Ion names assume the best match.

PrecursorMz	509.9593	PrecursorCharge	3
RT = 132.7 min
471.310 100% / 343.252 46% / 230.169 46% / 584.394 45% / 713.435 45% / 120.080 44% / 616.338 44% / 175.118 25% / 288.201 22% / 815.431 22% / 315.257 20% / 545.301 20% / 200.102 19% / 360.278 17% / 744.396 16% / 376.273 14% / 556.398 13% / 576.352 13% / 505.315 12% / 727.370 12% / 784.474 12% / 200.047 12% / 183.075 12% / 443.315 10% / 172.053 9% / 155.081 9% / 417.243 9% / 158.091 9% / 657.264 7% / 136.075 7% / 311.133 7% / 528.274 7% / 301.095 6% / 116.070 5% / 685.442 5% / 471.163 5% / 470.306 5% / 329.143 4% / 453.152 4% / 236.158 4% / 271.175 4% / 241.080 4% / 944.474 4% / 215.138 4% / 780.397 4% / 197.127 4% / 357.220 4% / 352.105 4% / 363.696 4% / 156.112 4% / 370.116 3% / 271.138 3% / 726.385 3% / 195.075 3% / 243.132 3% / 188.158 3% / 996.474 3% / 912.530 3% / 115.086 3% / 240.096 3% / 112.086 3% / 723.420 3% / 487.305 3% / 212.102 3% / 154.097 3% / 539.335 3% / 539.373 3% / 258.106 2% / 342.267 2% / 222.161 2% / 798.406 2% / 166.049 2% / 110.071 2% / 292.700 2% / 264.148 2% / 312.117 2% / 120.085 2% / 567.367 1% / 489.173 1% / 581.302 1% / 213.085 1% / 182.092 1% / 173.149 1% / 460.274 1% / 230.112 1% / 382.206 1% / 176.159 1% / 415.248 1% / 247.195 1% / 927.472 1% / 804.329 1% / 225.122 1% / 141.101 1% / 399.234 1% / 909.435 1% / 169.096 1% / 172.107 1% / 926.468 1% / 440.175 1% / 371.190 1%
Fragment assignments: 175.118 y1 +R, 288.201 y2 +L, 417.243 y3 +E, 545.301 y4 +Q, 616.338 y5 +A, 744.396 y6 +Q, 815.431 y7 +A, 944.474 y8 +E, 343.252 b1 +(+229.16)-L, 471.310 b2 +Q, 584.394 b3 +L, 713.435 b4 +E, 784.474 b5 +A, 912.530 b6 +Q, 158.091 y1-NH3, 271.175 y2-NH3, 399.234 y3-H2O, 528.274 y4-NH3, 264.148 y4-H2O++, 726.385 y6-H2O, 727.370 y6-NH3, 363.696 y6-H2O++, 798.406 y7-NH3, 926.468 y8-H2O, 567.367 b3-NH3, 315.257 a1, 443.315 a2, 556.398 a3, 685.442 a4, 172.107 int AQ-CO, 200.102 int AQ, 215.138 int LE-CO, 225.122 int LE-H2O, 230.112 int QE-CO, 240.096 int QE-H2O, 243.132 int LE, 258.106 int QE, 271.138 int AQA, 311.133 int EAQ-H2O, 329.143 int EAQ, 371.190 int QLE, 112.086 imm R-NH3, 230.169 tag ion, 927.472 y8-H2O iso1
Best match: (+229.16)-LQLEAQAQELR (prob. 99%)
Formula: C63[13C]4H115N18[15N]O21 | Calculated mass: 1526.8619 Da | Precursor mass error: -3.8 ppm | Share of listed intensity explained: 69% | Bonds covered: 10 of 10 | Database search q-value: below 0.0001 | Source protein: Small ribosomal subunit protein mS26 (Mrps26, Q9EPJ3) | Protein positions: 124-134 | Precursor neutral mass: 1526.856 Da | Residues the ladder does not order: none

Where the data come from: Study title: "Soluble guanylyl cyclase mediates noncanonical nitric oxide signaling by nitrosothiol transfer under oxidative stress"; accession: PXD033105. Species in the dataset: Mus musculus and Rattus norvegicus. The proteins had been digested by trypsin. Measurements were performed with Q Exactive HF as the instrument.